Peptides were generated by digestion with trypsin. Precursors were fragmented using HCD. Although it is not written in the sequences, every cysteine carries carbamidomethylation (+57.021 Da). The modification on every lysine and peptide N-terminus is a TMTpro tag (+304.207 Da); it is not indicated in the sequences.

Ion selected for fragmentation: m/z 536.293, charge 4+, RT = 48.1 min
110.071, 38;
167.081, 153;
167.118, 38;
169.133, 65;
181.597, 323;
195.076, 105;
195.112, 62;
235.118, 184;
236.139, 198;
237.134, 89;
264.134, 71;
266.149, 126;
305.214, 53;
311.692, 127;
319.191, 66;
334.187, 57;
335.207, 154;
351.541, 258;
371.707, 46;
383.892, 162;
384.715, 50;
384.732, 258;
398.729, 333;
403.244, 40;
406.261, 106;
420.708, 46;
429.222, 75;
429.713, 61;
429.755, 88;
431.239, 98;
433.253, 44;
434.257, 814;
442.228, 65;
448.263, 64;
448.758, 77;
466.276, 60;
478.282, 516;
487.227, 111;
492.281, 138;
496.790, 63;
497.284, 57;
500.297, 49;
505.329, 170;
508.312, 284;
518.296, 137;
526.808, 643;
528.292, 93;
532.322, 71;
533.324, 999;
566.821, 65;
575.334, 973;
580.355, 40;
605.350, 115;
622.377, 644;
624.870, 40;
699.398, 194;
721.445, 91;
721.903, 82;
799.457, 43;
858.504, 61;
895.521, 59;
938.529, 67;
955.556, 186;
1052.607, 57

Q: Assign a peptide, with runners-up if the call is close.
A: EVPS[Phospho]PVPPPHVPPRPR (confidence 99%)

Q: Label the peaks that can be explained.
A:
| m/z | ion |
|---|---|
| 110.071 | Imm-H |
| 167.118 | int. PP-CO |
| 195.112 | int. PP |
| 235.118 | int. PH |
| 237.134 | int. HV |
| 305.214 | tag ion |
| 311.692 | y5++ |
| 319.191 | y8+++ |
| 334.187 | int. PHV |
| 351.541 | y9+++ |
| 383.892 | y10+++ |
| 406.261 | a1+ |
| 429.222 | int. PPPH |
| 429.755 | y7++ |
| 431.239 | int. PPHV |
| 434.257 | b1+ |
| 448.263 | int. PPRP |
| 478.282 | y8++ |
| 505.329 | a2+ |
| 518.296 | y9-NH3++ |
| 526.808 | y9++ |
| 528.292 | int. PPPHV |
| 533.324 | b2+ |
| 566.821 | y10-NH3++ |
| 575.334 | y10++ |
| 605.350 | y5-NH3+ |
| 622.377 | y5+ |
| 624.870 | y11++ |
| 699.398 | b4-H3PO4+ |
| 721.445 | y6+ |
| 858.504 | y7+ |
| 895.521 | b6-H3PO4+ |
| 938.529 | y8-NH3+ |
| 955.556 | y8+ |
| 1052.607 | y9+ |

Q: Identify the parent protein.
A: Sorbin and SH3 domain-containing protein 2 (Sorbs2, Q3UTJ2), residues 248 to 263.

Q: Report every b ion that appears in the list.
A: b1 and b2.